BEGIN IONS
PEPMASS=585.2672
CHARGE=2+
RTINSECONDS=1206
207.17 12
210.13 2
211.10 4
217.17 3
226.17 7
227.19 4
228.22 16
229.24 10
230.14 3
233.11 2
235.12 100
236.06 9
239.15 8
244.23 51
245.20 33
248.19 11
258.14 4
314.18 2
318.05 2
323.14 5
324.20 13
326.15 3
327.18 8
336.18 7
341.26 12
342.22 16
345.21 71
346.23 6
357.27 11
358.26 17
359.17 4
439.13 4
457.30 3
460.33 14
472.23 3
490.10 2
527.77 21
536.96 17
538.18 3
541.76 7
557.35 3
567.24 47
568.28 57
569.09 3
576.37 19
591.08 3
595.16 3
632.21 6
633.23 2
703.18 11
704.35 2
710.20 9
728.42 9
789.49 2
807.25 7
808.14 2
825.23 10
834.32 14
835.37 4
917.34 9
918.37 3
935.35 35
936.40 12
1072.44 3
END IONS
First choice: PHTMAGDDPTK
Assignment confidence: confident
Other contenders: none
Molecular formula: C48H76N14O18S
Calculated mass: 1168.5183 Da
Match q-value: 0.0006
Protein: Pyruvate dehydrogenase E1 component subunit alpha (pdhA, P21881)
Stretches of unproven order: T10-K11
Peak annotations: 207.17 = a2, 217.17 = b2-H2O, 235.12 = b2, 248.19 = y2, 318.05 = b3-H2O, 327.18 = y3-H2O, 336.18 = b3, 345.21 = y3, 439.13 = a4, 460.33 = y4, 527.77 = y10-H2O(2+), 536.96 = y10(2+), 538.18 = b5, 567.24 = a6, 576.37 = p-H2O(2+), 595.16 = b6, 632.21 = y6, 633.23 = y6 13C, 703.18 = y7, 704.35 = y7 13C, 710.20 = b7, 807.25 = b8-H2O, 808.14 = b8-H2O 13C, 825.23 = b8, 834.32 = y8, 835.37 = y8 13C, 917.34 = y9-H2O, 935.35 = y9, 936.40 = y9 13C, 1072.44 = y10

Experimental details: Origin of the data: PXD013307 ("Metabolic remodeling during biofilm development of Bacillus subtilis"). Taxon: Bacillus subtilis subsp. subtilis NCIB 3610 = ATCC 6051 = DSM 10. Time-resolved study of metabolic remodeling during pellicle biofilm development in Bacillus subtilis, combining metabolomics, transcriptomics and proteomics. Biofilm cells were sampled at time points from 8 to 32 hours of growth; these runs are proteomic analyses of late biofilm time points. Sample conditions: strain: NCIB 3610; material: pellicle biofilm cells; time: 28 h. Enzyme: trypsin. Tandem mass spectra were obtained by HCD. The fragment scans are low resolution (about ±0.5 m/z).